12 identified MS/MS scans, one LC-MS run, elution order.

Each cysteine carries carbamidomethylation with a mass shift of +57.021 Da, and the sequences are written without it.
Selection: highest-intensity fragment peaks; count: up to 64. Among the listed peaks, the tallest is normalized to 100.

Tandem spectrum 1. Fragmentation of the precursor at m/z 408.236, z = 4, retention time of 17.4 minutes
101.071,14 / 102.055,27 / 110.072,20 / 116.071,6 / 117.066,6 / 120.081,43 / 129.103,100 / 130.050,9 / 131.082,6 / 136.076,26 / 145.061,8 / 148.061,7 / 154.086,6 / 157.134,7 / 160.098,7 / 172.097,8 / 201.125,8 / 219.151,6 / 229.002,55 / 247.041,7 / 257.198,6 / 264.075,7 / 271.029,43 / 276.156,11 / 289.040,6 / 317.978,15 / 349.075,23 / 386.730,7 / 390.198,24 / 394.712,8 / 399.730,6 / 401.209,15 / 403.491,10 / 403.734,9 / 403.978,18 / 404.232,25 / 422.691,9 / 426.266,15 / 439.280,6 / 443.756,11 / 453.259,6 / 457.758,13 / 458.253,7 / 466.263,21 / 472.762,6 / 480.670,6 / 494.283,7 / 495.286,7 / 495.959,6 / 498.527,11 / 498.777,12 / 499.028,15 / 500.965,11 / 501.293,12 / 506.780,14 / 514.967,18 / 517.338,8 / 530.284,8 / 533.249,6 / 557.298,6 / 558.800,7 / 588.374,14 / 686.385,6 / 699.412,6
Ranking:
  SGKLKGDDLQAIKKE [very strong]
Modifications: none
Calculated monoisotopic mass: 1628.9097 Da
Bond coverage: 12 of 14
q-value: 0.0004
Organism: Homo sapiens
Matched peaks: Q immonium (101.071); E immonium (102.055); a2 (117.066); y1-H2O (130.050); b2 (145.061); y1 (148.061); y2 (276.156); b8 2+ (401.209); precursor-H2O 4+ (403.734); precursor-NH3 4+ (403.978); precursor-NH3 4+ iso1 (404.232); y12 3+ (453.259); b9 2+ (457.758); y13 3+ (495.959); y14 3+ (514.967); y4 (517.338); y9 2+ (530.284); b11 2+ (557.298); y10 2+ (558.800); y5 (588.374); b7 (686.385); y6-NH3 (699.412)

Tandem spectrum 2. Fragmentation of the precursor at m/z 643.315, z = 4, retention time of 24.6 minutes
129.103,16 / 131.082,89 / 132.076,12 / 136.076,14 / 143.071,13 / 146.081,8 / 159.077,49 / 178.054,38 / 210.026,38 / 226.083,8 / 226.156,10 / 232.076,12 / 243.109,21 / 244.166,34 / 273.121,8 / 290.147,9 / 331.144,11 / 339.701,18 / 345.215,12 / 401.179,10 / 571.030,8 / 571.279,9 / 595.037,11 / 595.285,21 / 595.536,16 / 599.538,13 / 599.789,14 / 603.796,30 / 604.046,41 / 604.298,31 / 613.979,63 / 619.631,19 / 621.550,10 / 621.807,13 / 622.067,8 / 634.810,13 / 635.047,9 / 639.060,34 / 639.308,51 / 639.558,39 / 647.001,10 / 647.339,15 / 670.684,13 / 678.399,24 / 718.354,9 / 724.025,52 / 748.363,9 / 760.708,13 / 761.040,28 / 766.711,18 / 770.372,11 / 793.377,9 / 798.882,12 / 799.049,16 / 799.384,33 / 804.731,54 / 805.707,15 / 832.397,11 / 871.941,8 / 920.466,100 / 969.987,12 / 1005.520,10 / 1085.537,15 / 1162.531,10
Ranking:
  SANQCAVPAKDRVDCGYPHVTPK [strong]
Modifications: only the fixed ones
Calculated monoisotopic mass: 2569.2166 Da
Bond coverage: 10 of 22
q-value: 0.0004
Organism: Homo sapiens
Matched peaks: y1-H2O (129.103); a2 (131.082); Y immonium (136.076); b2 (159.077); y2-H2O (226.156); internal CA (232.076); internal NQ (243.109); y2 (244.166); b3 (273.121); internal CAV (331.144); y6 2+ (339.701); y3 (345.215); b4 (401.179); y21 4+ (603.796); y21 4+ iso1 (604.046); y21 4+ iso2 (604.298); y16 3+ (613.979); precursor-NH3 4+ (639.060); precursor-NH3 4+ iso1 (639.308); precursor-NH3 4+ iso2 (639.558); y17 3+ (647.001); y17 3+ iso1 (647.339); y18 3+ (670.684); y6 (678.399); y19 3+ (724.025); b14-NH3 2+ (748.363); y20 3+ (766.711); y21 3+ (804.731); y15 2+ (871.941); y16 2+ (920.466); y18 2+ (1005.520); y19 2+ (1085.537)

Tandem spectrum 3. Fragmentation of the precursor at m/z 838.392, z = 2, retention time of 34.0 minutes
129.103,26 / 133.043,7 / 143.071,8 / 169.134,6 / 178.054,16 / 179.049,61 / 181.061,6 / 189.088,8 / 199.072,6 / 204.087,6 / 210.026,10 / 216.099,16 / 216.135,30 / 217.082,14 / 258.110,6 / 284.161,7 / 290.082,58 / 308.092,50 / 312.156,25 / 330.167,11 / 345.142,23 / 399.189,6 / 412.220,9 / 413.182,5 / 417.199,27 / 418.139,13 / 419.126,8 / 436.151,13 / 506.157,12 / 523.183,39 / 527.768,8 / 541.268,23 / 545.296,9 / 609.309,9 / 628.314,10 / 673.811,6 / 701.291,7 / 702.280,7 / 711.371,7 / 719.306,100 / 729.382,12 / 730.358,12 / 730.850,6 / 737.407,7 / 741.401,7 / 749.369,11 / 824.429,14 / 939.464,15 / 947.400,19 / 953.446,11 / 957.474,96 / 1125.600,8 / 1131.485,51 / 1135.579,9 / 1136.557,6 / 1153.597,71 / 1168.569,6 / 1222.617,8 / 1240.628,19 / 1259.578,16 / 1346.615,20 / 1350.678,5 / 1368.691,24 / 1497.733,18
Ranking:
  DTLSKPSPMPVSQEC [very strong]
Modifications: only the fixed ones
Calculated monoisotopic mass: 1674.7593 Da
Bond coverage: 11 of 14
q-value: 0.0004
Organism: Homo sapiens
Matched peaks: C(cam) immonium (133.043); y1 (179.049); a2 (189.088); b2-H2O (199.072); internal SQ (216.099); internal SK (216.135); b2 (217.082); internal QE (258.110); internal PVS (284.161); y2-H2O (290.082); y2 (308.092); b3-H2O (312.156); b3 (330.167); internal SQE (345.142); b4-H2O (399.189); internal PVSQ (412.220); b4 (417.199); y3-H2O (418.139); y3-NH3 (419.126); y3 (436.151); y4-NH3 (506.157); y4 (523.183); b10 2+ (527.768); internal PVSQE (541.268); b5 (545.296); internal PSPMPV (609.309); y12 2+ (673.811); y6-H2O (701.291); y6-NH3 (702.280); b7-H2O (711.371); y6 (719.306); b7 (729.382); y13 2+ (730.358); b14 2+ (749.369); b9-H2O (939.464); y8 (947.400); b9 (957.474); a11 (1125.600); y10 (1131.485); b11-H2O (1135.579); b11 (1153.597); b12-H2O (1222.617); b12 (1240.628); y11 (1259.578); y12 (1346.615); b13-H2O (1350.678); b13 (1368.691); b14 (1497.733)

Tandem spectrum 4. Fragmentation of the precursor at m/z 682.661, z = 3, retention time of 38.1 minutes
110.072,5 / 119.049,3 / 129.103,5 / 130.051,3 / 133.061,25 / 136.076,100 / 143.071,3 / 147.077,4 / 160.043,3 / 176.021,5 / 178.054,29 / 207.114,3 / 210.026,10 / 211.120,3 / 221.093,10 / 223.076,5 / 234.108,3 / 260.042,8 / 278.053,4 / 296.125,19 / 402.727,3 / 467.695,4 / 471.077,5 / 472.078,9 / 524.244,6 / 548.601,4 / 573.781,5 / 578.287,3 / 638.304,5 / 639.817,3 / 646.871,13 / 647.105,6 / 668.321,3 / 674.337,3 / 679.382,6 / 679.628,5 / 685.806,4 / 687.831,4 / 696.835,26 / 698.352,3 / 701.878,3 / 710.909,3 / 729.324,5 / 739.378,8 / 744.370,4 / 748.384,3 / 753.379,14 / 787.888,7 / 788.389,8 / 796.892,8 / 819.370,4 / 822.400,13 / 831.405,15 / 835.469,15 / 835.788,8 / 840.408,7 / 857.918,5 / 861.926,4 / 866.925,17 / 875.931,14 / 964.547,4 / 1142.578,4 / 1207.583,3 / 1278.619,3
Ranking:
  MSIHTKTTSGYAGGLSSAYGG [very strong]
Modifications: none
Calculated monoisotopic mass: 2044.9524 Da
Bond coverage: 10 of 20
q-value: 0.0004
Organism: Homo sapiens
Matched peaks: H immonium (110.072); y2 (133.061); Y immonium (136.076); internal GY (221.093); y3 (296.125); b12 2+ (639.817); b13 2+ (668.321); b14-H2O 2+ (687.831); b14 2+ (696.835); b15-H2O 2+ (744.370); b15 2+ (753.379); b16-H2O 2+ (787.888); b16-NH3 2+ (788.389); b16 2+ (796.892); b17-H2O 2+ (831.405); b17 2+ (840.408); y18 2+ (857.918); b18-H2O 2+ (866.925); b18 2+ (875.931); b11 (1207.583); b12 (1278.619)

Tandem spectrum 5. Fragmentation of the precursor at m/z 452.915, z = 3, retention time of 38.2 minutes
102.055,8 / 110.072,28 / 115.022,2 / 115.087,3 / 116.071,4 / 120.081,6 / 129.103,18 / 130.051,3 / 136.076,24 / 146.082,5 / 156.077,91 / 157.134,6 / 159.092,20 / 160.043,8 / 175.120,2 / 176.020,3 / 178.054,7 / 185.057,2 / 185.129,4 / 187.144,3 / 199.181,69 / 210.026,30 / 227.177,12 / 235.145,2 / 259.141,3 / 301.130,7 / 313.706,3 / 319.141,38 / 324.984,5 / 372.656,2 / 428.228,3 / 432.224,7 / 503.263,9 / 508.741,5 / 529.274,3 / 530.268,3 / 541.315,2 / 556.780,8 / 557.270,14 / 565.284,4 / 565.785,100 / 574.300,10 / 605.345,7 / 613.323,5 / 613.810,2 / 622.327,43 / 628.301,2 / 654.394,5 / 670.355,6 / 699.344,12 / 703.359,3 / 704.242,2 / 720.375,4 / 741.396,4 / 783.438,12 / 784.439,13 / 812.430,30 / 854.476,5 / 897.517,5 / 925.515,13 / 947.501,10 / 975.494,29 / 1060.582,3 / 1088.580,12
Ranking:
  LIAREAEAAIYH [very strong]
Modifications: none
Calculated monoisotopic mass: 1355.7197 Da
Bond coverage: 9 of 11
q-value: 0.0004
Organism: Homo sapiens
Matched peaks: E immonium (102.055); H immonium (110.072); Y immonium (136.076); y1 (156.077); internal IA-CO (157.134); internal IA (185.129); a2 (199.181); b2 (227.177); y2-H2O (301.130); y2 (319.141); internal AREA (428.228); y3 (432.224); y4 (503.263); y9 2+ (530.268); y10-H2O 2+ (556.780); y10-NH3 2+ (557.270); y10 2+ (565.785); y5 (574.300); y11-H2O 2+ (613.323); y11-NH3 2+ (613.810); y11 2+ (622.327); b6 (654.394); b7 (783.438); b8 (854.476); a9 (897.517); b9 (925.515)

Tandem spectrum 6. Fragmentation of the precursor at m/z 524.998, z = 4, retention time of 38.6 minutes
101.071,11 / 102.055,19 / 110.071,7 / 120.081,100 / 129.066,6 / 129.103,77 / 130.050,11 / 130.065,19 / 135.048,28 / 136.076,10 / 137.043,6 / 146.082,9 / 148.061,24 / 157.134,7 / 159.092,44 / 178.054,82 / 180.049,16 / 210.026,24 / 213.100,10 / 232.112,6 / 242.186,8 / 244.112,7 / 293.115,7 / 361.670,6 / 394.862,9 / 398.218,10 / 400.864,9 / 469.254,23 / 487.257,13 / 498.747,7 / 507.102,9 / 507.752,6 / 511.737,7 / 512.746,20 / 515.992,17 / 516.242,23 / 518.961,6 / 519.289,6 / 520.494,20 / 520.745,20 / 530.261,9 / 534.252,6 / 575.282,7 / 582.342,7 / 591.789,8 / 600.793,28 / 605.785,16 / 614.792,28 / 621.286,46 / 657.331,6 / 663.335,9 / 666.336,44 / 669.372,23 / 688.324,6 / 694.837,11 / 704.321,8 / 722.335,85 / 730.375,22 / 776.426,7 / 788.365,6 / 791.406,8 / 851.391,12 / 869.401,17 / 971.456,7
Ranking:
  EQNRKDAEAWFTSRTEE [strong]
Modifications: none
Calculated monoisotopic mass: 2095.9559 Da
Bond coverage: 6 of 16
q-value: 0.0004
Organism: Homo sapiens
Matched peaks: Q immonium (101.071); a1 (102.055); F immonium (120.081); y1-H2O (130.050); y1 (148.061); W immonium (159.092); y6 2+ (361.670); b9-H2O 2+ (512.746); y4-H2O (516.242); precursor-H2O 4+ (520.494); precursor-NH3 4+ (520.745); y4 (534.252); b10-H2O 2+ (605.785); b10 2+ (614.792); y5 (621.286); b11 2+ (688.324); y6-H2O (704.321); y6 (722.335); y7-H2O (851.391); y7 (869.401); b8 (971.456)

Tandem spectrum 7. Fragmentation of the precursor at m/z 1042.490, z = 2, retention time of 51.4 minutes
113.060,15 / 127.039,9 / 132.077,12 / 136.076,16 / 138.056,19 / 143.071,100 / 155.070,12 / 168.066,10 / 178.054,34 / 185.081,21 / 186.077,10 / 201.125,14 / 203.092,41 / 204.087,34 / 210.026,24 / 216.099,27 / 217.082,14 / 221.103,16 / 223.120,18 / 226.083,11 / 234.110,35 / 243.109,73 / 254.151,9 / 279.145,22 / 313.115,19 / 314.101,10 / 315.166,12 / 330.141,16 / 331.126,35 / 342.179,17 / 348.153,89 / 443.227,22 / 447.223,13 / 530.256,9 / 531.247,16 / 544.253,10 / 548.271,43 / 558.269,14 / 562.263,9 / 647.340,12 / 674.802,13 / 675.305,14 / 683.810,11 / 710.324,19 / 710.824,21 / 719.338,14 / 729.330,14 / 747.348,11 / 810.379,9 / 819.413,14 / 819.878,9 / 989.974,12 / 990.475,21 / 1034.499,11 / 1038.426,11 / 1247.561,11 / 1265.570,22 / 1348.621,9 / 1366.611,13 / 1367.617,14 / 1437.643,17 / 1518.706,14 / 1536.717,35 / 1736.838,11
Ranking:
  GGLGGGYGGASGM[Oxidation]GGITAVTVNQS [strong]
Modifications: oxidation on M13
Calculated monoisotopic mass: 2082.9640 Da
Bond coverage: 11 of 23
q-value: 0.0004
Organism: Homo sapiens
Matched peaks: Y immonium (136.076); internal VT (201.125); y2-H2O (216.099); y2-NH3 (217.082); y2 (234.110); internal NQ (243.109); internal TVN (315.166); y3-H2O (330.141); y3-NH3 (331.126); b5 (342.179); y3 (348.153); internal TVNQ (443.227); y4 (447.223); y5-H2O (530.256); y5-NH3 (531.247); b7-H2O (544.253); y5 (548.271); b7 (562.263); y6 (647.340); b10-H2O (729.330); b10 (747.348); b13 (1038.426); b16-H2O (1247.561); b16 (1265.570); b17 (1366.611); b17 iso1 (1367.617); b18 (1437.643); b19-H2O (1518.706); b19 (1536.717); b21 (1736.838)

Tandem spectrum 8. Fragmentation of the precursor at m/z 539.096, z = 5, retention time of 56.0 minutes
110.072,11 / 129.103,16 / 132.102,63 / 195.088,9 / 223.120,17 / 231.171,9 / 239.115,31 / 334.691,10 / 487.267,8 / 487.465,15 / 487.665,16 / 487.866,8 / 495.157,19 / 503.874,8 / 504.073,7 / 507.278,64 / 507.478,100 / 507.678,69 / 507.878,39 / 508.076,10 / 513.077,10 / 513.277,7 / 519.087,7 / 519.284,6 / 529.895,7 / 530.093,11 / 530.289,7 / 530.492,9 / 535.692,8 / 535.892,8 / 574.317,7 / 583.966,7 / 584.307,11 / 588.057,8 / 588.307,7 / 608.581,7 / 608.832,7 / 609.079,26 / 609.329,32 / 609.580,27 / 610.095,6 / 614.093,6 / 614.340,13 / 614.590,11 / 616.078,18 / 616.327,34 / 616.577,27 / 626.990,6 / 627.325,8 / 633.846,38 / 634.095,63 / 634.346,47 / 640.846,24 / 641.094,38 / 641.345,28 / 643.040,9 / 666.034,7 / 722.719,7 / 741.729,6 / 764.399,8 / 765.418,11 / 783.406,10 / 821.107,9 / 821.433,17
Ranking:
  THKSEIAHRFKDLGEEHFKGLVL [strong]
Modifications: none
Calculated monoisotopic mass: 2690.4293 Da
Bond coverage: 7 of 22
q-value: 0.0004
Organism: Bos taurus
Matched peaks: H immonium (110.072); y1 (132.102); y2 (231.171); b2 (239.115); precursor-NH3 5+ (535.692); precursor-NH3 5+ iso1 (535.892); b16 3+ (626.990); b16 3+ iso1 (627.325); y17 3+ (666.034); b19 3+ (764.399); b20 3+ (783.406); b21 3+ (821.107)

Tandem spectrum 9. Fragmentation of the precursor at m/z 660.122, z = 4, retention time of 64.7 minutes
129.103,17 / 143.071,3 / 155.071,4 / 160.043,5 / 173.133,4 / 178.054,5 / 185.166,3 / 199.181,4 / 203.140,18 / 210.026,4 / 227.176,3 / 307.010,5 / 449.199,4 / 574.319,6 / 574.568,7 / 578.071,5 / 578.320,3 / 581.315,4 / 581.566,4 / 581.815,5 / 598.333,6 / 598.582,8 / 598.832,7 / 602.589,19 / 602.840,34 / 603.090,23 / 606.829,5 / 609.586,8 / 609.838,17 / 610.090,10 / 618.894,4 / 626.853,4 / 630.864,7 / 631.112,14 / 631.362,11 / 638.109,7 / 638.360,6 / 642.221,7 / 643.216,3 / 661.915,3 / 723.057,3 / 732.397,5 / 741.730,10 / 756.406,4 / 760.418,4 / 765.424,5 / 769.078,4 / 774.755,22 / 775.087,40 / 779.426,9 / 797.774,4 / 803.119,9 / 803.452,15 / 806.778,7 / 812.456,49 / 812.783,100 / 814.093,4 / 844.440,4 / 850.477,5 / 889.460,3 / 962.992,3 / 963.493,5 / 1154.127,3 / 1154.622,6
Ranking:
  KSEIAHRFKDLGEEHFKGLVLIA [strong]
Modifications: none
Calculated monoisotopic mass: 2636.4439 Da
Bond coverage: 7 of 22
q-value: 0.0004
Organism: Bos taurus
Matched peaks: y2 (203.140); b10 2+ (606.829); b19 3+ (741.730); b13 2+ (756.406); b20 3+ (774.755); b20 3+ iso1 (775.087); b21 3+ (812.456); b15 2+ (889.460); b16 2+ (962.992); b16 2+ iso1 (963.493)

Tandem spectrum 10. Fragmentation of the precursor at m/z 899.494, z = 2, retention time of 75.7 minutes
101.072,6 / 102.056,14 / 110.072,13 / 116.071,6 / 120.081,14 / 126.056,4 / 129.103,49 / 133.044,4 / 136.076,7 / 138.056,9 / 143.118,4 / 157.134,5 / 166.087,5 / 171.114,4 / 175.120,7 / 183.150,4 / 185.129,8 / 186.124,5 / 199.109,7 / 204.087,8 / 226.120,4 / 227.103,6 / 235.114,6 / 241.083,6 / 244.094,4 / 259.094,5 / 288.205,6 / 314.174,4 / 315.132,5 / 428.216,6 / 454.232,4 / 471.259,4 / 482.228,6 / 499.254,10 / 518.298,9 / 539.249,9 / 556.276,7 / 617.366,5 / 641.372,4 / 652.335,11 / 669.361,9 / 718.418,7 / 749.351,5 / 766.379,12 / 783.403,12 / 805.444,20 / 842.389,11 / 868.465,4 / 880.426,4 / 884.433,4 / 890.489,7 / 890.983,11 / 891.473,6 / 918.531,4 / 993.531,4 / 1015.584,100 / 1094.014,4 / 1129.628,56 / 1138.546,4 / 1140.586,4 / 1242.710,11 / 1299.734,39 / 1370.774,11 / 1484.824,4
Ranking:
  LAENAGLNPISTVTELR [very strong]
Modifications: none
Calculated monoisotopic mass: 1796.9632 Da
Bond coverage: 14 of 16
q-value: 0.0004
Organism: Homo sapiens
Matched peaks: E immonium (102.056); internal GL-CO (143.118); a2 (157.134); internal GL (171.114); y1 (175.120); b2 (185.129); internal EN (244.094); y2 (288.205); b3 (314.174); internal AEN (315.132); b4 (428.216); a5 (471.259); b5-NH3 (482.228); b5 (499.254); y4 (518.298); b6-NH3 (539.249); b6 (556.276); y5 (617.366); b7-NH3 (652.335); b7 (669.361); y6 (718.418); b8-NH3 (766.379); b8 (783.403); y7 (805.444); precursor-H2O 2+ (890.489); precursor-NH3 2+ (890.983); y8 (918.531); y9 (1015.584); y10 (1129.628); y11 (1242.710); y12 (1299.734); y13 (1370.774); y14 (1484.824)

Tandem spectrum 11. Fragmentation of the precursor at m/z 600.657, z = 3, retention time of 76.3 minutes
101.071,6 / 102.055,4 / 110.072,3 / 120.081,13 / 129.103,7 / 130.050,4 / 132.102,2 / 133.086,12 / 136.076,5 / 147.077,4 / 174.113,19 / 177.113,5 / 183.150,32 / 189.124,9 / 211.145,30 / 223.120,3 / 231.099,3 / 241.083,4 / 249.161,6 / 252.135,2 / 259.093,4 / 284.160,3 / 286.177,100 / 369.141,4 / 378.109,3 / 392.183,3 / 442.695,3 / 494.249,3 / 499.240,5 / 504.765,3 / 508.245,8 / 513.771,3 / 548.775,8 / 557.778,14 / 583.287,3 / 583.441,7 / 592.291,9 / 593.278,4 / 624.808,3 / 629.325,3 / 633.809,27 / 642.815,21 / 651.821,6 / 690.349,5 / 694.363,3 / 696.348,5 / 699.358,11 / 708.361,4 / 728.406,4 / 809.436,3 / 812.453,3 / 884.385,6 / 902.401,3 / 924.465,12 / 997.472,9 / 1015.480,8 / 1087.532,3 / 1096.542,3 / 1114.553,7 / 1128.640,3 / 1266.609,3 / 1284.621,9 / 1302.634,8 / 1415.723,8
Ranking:
  EEQGGSSRALVSTLVPLG [strong]
Modifications: none
Calculated monoisotopic mass: 1798.9425 Da
Bond coverage: 8 of 17
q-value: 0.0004
Organism: Homo sapiens
Matched peaks: Q immonium (101.071); a1 (102.055); internal PL-CO (183.150); y2 (189.124); internal PL (211.145); a2 (231.099); b2-H2O (241.083); b2 (259.093); y3 (286.177); b3-H2O (369.141); b9-H2O 2+ (442.695); b10-H2O 2+ (499.240); b10 2+ (508.245); b11-H2O 2+ (548.775); b11 2+ (557.778); b12-H2O 2+ (592.291); b13-H2O 2+ (642.815); b13 2+ (651.821); b14-H2O 2+ (699.358); b14 2+ (708.361); b9-H2O (884.385); b9 (902.401); b10-H2O (997.472); b10 (1015.480); b11-H2O (1096.542); b11 (1114.553); b13-H2O (1284.621); b13 (1302.634); b14 (1415.723)

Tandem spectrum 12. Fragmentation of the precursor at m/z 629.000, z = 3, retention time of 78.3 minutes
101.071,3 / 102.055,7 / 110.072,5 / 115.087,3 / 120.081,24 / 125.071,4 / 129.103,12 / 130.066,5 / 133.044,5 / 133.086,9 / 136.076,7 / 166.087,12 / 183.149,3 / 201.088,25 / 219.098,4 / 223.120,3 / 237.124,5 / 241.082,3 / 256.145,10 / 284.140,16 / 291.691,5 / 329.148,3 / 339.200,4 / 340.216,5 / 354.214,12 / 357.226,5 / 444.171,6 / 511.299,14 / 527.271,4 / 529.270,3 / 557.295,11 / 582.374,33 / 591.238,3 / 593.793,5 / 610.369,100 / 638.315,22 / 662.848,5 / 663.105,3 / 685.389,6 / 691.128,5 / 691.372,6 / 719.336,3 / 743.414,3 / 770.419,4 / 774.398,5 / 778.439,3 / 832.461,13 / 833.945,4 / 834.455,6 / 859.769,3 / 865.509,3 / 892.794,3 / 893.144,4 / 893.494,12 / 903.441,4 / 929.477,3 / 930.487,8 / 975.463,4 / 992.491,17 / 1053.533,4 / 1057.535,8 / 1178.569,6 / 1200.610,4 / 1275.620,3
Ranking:
  SRIPGVPWCFKPLQEA [very strong]
Modifications: only the fixed ones
Calculated monoisotopic mass: 1883.9716 Da
Bond coverage: 9 of 15
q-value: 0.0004
Organism: Homo sapiens
Matched peaks: Q immonium (101.071); E immonium (102.055); F immonium (120.081); C(cam) immonium (133.044); y2-H2O (201.088); y2 (219.098); internal PW-CO (256.145); internal PW (284.140); y3-H2O (329.148); b7 2+ (354.214); b3 (357.226); internal PWC (444.171); b5 (511.299); b9 2+ (527.271); y5 (557.295); a6 (582.374); internal PWCF (591.238); b6 (610.369); y10 2+ (638.315); y6 (685.389); internal PWCFK (719.336); y7 (832.461); b14 2+ (833.945); a8 (865.509); b8 (893.494); y8-NH3 (975.463); y8 (992.491); b9 (1053.533); y9 (1178.569); b10 (1200.610); y10 (1275.620)

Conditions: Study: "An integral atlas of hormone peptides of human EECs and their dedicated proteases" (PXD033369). organism=Homo sapiens. The sample: genotype: wild type. Take into account that no protease digestion was applied to these peptides. Run on Orbitrap Exploris 480.